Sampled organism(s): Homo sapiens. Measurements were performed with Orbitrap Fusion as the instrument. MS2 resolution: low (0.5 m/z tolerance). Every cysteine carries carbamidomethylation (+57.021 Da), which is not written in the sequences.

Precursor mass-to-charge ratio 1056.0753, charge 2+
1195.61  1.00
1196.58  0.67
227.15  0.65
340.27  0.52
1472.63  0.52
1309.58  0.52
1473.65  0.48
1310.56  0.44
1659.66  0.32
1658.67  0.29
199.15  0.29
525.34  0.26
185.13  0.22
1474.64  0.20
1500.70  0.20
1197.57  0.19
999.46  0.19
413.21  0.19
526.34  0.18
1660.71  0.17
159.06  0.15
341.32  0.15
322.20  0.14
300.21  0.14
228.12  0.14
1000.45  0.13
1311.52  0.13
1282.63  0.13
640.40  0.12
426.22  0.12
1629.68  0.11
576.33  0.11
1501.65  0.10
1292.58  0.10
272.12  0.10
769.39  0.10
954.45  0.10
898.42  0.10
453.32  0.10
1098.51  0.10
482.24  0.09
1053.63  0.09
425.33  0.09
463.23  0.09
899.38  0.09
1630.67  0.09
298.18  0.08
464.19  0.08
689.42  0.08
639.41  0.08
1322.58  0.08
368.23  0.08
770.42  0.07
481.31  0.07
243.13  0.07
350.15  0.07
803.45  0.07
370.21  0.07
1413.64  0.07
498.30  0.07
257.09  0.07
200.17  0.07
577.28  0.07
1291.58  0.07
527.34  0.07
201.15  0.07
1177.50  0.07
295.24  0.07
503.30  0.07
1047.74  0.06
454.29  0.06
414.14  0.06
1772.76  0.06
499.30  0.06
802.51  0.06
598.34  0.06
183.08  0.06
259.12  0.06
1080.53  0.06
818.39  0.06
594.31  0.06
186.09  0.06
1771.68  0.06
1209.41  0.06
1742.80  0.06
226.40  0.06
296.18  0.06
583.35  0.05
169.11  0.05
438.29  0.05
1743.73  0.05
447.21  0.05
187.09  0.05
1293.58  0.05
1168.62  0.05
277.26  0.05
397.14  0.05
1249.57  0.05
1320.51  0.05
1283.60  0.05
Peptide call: LILLWYNPVTEEDVQLR[+10.0083], 99%
Calculated mass: 2110.1338 Da; Precursor error: +1.1 ppm; Bond coverage: 15 of 16; Species: Homo sapiens; Observed mass: 2110.136 Da; Order not shown by the fragments: none
Marked peaks: 185.13 = y1; 298.18 = y2; 426.22 = y3; 525.34 = y4; 640.40 = y5; 769.39 = y6; 898.42 = y7; 999.46 = y8; 1098.51 = y9; 1195.61 = y10; 598.34 = y10++; 1309.58 = y11; 1472.63 = y12; 1658.67 = y13; 227.15 = b2; 340.27 = b3; 453.32 = b4; 639.41 = b5; 802.51 = b6; 1080.53 = y9-H2O; 1177.50 = y10-H2O; 1291.58 = y11-H2O; 1292.58 = y11-NH3; 322.20 = b3-H2O; 199.15 = a2; 425.33 = a4; 159.06 = immonium W; 1000.45 = y8 M+1; 1196.58 = y10 M+1; 1293.58 = y11-NH3 M+1; 1310.56 = y11 M+1; 1473.65 = y12 M+1; 1659.66 = y13 M+1